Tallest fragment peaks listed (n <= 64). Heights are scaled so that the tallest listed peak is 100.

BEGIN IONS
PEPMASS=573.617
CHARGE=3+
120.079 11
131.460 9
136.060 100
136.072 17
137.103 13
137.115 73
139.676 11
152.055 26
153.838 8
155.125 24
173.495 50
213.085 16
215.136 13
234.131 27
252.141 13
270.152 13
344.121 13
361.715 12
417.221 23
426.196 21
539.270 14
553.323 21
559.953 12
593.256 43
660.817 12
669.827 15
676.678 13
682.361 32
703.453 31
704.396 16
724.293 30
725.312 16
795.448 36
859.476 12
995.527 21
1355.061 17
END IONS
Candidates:
1. (+42.01)-SDK(+8.01)PDMAEIEK(+8.01)FDK(+8.01) | almost certain
Matched intensity: 46%
Backbone bonds with an ion: 9 of 13
From protein: Thymosin beta-4 (TMSB4X, P62328)
Species: Homo sapiens
Residues whose order the peaks leave open: S1-K3, P4-D5, A7-E8
Peak identities: 137.115 y1-H2O; 593.256 b5; 795.448 y6; 682.361 y5; 724.293 b6; 155.125 y1; 417.221 y3; 995.527 y8; 553.323 y4; 669.827 y11^2+; 252.141 y2-H2O; 270.152 y2; 344.121 internal PDM; 660.817 y11-H2O^2+; 120.079 immonium F

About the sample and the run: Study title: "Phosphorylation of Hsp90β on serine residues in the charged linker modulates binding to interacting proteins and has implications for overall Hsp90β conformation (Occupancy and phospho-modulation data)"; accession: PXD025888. Species of origin: Homo sapiens. Spectrometer: Orbitrap Fusion.